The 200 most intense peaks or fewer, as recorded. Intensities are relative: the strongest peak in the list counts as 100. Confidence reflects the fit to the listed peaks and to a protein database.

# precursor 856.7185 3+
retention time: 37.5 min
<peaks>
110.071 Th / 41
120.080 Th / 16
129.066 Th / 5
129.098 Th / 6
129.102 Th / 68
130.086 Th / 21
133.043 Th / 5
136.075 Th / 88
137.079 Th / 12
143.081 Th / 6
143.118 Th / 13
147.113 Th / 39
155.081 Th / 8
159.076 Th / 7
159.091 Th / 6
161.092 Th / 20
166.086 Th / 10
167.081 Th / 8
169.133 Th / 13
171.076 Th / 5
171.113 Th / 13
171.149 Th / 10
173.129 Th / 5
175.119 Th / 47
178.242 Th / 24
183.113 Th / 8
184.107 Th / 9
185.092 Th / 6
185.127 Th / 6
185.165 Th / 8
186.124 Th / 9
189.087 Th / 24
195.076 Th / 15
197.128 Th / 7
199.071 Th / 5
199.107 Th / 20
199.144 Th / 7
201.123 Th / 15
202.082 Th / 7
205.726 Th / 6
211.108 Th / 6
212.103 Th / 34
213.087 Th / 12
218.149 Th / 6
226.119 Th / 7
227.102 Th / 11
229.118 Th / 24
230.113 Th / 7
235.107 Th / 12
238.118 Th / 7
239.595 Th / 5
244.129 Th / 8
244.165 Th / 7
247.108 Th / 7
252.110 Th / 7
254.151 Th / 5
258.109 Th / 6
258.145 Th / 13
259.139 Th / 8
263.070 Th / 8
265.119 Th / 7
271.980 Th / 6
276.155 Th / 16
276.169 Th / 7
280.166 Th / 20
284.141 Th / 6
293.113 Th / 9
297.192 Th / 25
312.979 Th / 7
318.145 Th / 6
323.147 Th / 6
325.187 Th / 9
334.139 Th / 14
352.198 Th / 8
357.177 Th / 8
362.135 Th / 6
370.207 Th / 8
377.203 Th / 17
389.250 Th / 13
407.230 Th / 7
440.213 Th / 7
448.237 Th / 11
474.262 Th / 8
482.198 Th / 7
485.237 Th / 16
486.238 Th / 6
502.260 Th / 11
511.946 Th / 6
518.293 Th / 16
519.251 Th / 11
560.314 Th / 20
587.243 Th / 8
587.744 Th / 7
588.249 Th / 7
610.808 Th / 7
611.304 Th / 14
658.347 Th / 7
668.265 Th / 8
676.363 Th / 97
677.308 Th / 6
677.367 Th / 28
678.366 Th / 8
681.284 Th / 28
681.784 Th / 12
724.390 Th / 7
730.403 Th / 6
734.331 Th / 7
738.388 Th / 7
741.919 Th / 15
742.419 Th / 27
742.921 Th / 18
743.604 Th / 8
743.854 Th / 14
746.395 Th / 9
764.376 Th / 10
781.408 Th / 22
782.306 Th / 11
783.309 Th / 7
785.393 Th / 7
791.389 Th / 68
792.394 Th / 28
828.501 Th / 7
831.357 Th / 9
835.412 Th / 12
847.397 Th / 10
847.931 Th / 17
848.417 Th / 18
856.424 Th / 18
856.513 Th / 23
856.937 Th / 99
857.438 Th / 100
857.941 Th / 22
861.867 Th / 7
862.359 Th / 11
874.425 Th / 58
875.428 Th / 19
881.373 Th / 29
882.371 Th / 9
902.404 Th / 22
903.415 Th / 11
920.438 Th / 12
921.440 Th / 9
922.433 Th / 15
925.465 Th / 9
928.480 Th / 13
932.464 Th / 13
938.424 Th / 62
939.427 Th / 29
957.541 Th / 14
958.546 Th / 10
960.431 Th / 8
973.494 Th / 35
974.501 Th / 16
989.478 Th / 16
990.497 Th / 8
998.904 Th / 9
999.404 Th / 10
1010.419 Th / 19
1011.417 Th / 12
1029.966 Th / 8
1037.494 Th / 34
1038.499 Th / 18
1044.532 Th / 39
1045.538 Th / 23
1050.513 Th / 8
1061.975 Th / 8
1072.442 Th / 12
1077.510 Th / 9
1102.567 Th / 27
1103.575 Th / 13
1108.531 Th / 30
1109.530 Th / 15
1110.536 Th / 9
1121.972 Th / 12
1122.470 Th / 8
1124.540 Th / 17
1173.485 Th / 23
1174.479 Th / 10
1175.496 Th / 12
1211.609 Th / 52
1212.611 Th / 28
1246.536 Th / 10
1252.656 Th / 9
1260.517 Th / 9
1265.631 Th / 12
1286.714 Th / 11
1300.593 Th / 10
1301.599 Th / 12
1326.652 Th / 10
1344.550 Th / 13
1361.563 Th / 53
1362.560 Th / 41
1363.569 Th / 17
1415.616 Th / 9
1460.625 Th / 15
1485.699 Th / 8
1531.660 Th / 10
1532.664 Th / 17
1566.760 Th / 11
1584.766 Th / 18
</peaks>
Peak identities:
ion	m/z
y1 +R	175.119
y2 +T	276.169
y3 +L	389.250
y4 +E	518.293
y6 +GT	676.363
y7 +D	791.389
y8 +M[+15.9949]	938.424
y9 +V	1037.494
y9 2+	519.251
y10 +A	1108.531
b2 +AS	159.076
b8	902.404
b11 +GTD	1175.496
b12 +A	1246.536
b13 +D	1361.563
b13 2+	681.284
b14 +V	1460.625
b15 +A	1531.660
y2-NH3	259.139
y3-H2O 2+	186.124
y6-H2O	658.347
y8-CH4SO	874.425
y9-CH4SO	973.494
y10-CH4SO	1044.532
int ADVA	357.177
int VM[+15.9949]D	362.135
imm(H)	110.071
imm(Y)	136.075
imm(Y) M+1	137.079
y6 M+1	677.367
y6 M+2	678.366
b13 2+ M+1	681.784
y7 M+1	792.394
y8-CH4SO M+1	875.428
b8 M+1	903.415
y8 M+1	939.427
y9-CH4SO M+1	974.501
y9 M+1	1038.499
y10-CH4SO M+1	1045.538
y10 M+1	1109.530
y10 M+2	1110.536
b13 M+1	1362.560
b13 M+2	1363.569
b15 M+1	1532.664
Top hit: ASYEVNHTGTDADVAVM[+15.9949]DGTELTR - high
Mods: oxidation on M17 | Molecular formula: C105H166N30O43S | Precursor error: -4.2 ppm | Matched intensity: 36% | Bonds covered: 14 of 23 | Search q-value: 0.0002 | Protein: Porin (CTM53_07345, A0AAJ3RUD1) | Taxon: Prevotella intermedia | Order taken from the database: A1-S2, Y3-T8, G9-D11, G19-T20

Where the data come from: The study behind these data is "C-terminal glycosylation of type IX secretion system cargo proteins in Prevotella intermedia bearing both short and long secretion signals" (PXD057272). The sample was sourced from Prevotella intermedia ATCC 25611 = DSM 20706. Conditions of this sample: strain: ATCC 25611; medium: brain-heart infusion and tryptic soy broth with hemin, vitamin K and cysteine; time: 24 h growth. The proteins underwent trypsin digestion. Instrument = Orbitrap Fusion Lumos.